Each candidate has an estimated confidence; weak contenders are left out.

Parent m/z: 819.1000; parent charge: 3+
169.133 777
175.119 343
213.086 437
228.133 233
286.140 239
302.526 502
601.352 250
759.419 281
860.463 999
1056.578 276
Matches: {"IGDVFGIDAVVTPDPVTGTPMVVR": 0.90}
Modifications: none | Precursor mass error: -1.9 ppm | Explained intensity: 65% | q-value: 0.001
Peak annotations: 860.463 [y8]; 213.086 [int PD]; 175.119 [y1]; 759.419 [y7]; 1056.578 [y10]; 601.352 [y5]; 286.140 [b3]

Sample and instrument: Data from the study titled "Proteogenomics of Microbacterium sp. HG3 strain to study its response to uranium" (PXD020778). The sample is from Microbacterium sp. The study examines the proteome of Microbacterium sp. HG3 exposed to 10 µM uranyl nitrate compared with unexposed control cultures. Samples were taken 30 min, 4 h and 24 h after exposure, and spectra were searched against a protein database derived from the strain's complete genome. Proteins were separated by SDS-PAGE, gel bands were excised and digested with trypsin, and peptides were analysed by nanoLC-MS/MS with a 180-min gradient on a Q Exactive HF. Recorded for this sample: strain: HG3. The peptides result from digestion with trypsin. The mass spectrometer used for acquisition was Q Exactive HF.